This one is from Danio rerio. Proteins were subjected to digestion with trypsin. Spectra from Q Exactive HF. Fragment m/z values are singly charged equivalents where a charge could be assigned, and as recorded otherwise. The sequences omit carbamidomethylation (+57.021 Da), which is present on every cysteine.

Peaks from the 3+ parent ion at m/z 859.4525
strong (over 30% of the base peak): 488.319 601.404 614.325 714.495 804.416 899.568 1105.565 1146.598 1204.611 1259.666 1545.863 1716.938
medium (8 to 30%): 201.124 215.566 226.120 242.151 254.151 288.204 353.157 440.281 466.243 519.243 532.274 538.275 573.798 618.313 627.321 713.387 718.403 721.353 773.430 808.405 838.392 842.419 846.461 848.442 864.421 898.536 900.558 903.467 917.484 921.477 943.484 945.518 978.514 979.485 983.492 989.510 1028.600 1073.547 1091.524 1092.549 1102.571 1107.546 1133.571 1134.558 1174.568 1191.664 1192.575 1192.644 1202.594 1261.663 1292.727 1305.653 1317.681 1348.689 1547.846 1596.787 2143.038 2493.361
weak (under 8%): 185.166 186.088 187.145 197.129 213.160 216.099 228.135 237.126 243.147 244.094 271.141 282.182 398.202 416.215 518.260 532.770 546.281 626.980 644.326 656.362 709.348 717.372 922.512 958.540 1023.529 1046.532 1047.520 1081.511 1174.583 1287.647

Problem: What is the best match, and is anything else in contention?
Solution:
  AVGHINDTLGPAIIASEISVVDQEK - very likely, 90%

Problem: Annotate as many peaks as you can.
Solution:
mz,ion
519.24,y4
618.31,y5
717.37,y6
804.42,y7
917.48,y8
1046.53,y9
1133.57,y10
1204.61,y11
1317.68,y12
228.14,b3
808.41,b8
921.48,b9
978.51,b10
538.28,b11(2+)
1146.60,b12
573.80,b12(2+)
1259.67,b13
903.47,b9-H2O
713.39,b15-H2O(2+)
226.12,internal-GPA
282.18,internal-PAI